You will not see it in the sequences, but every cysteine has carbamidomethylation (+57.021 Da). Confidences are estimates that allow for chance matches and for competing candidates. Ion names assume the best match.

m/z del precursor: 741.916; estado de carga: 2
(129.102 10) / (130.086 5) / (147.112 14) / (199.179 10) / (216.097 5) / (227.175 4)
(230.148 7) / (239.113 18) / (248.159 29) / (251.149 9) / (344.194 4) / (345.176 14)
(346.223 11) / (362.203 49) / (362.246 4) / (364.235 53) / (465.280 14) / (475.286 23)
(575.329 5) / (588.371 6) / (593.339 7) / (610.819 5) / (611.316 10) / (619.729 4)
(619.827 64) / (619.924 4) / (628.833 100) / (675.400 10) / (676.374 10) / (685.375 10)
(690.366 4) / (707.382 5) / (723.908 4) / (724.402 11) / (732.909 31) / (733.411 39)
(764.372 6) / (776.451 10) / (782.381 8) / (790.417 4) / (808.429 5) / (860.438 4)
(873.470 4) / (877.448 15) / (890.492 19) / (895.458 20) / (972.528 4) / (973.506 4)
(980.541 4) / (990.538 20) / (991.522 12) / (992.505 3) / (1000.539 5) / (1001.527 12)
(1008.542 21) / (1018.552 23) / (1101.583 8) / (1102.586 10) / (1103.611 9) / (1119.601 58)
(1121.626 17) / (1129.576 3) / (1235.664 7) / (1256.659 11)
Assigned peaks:
y1 +K	147.11
y2 +T	248.16
y3 +N	362.20
y4 +I	475.29
y5 +L	588.37
y6 +S	675.40
y7 +T	776.45
y8 +N	890.49
y9 +Q	1018.55
y10 +T	1119.60
y11 +H	1256.66
y11(2+)	628.83
y12(2+) +L	685.38
b2 +LL	227.18
b3 +H	364.24
b4 +T	465.28
b5 +Q	593.34
b6 +N	707.38
b7 +T	808.43
b8 +S	895.46
b9 +L	1008.54
b10 +I	1121.63
b11 +N	1235.66
y1-H2O	129.10
y1-NH3	130.09
y2-H2O	230.15
y3-H2O	344.19
y3-NH3	345.18
y8-NH3	873.47
y9-H2O	1000.54
y9-NH3	1001.53
y10-H2O	1101.58
y11-H2O(2+)	619.83
y12-H2O(2+)	676.37
b3-H2O	346.22
b5-H2O	575.33
b7-H2O	790.42
b8-H2O	877.45
b9-H2O	990.54
b9-NH3	991.52
b10-H2O	1103.61
a2	199.18
prec-H2O(2+)	732.91
prec-NH3(2+)	733.41
int NT	216.10
int HT	239.11
int LH	251.15
y10-H2O M+1	1102.59
Rank 1: LLHTQNTSLINTK, very high
Elemental formula: C64H111N19O21
Monoisotopic mass: 1481.8202 Da
Intensity explained: 91%
Bond coverage: 12 of 12
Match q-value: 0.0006
Order not fixed by the main ion series: none

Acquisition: Sample from Mus musculus. Sample details: material: tibialis anterior muscle (pooled); extract: diGly (K-ε-GG) ubiquitin remnant peptide enrichment. Protein cleavage by trypsin. Acquired on Orbitrap Fusion Lumos with HCD.